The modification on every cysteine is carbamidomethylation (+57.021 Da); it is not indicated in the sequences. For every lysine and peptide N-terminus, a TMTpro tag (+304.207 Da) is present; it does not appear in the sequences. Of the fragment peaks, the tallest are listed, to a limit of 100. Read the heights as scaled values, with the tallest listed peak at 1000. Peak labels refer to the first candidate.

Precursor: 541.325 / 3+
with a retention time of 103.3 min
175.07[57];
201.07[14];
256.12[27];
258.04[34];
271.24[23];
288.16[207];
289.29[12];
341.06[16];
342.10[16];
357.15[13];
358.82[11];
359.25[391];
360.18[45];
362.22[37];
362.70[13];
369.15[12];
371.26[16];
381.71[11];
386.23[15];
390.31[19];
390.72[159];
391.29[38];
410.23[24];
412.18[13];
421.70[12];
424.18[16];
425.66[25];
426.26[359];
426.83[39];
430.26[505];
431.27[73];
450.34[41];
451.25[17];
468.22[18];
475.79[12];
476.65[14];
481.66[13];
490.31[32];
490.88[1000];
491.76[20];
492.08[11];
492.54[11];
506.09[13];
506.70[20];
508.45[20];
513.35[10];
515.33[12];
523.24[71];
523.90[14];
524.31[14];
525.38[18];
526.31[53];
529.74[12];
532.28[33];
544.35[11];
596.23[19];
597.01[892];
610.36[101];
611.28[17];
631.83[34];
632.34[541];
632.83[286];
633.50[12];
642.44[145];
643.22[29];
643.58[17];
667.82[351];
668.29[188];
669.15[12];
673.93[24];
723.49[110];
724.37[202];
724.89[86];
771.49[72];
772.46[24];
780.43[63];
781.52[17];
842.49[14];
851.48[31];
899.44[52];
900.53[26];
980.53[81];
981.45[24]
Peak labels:
175.07  y1
288.16  y2
359.25  y3
430.26  y4
642.44  y6
771.49  y7
899.44  y9
450.34  y9^2
610.36  b3
723.49  b4
780.43  b5
390.72  b5^2
851.48  b6
426.26  b6^2
980.53  b7
490.88  b7^2
597.01  b9^2
632.34  b10^2
667.82  b11^2
724.37  b12^2
271.24  y2-NH3
526.31  y5-NH3
360.18  y3 13C
431.27  y4 13C
611.28  b3 13C
772.46  y7 13C
781.52  b5 13C
900.53  y9 13C
981.45  b7 13C
Likeliest peptide: AAYIGAEVLAALR (confidence 99%)
Formula: C68[13C]7H125N17[15N]2O20 | Explained intensity: 78% | Backbone bonds with an ion: 9 of 12 | Measured neutral mass: 1620.953 Da

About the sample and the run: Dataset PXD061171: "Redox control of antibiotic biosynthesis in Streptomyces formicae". This sample is of Streptomyces formicae origin. Experimental condition: material: whole-cell biomass; medium: SFM agar; time: 5 days growth. Protease: trypsin. MS2 spectra: CID, acquired on Orbitrap Eclipse. Fragment m/z values are accurate only to about 0.5.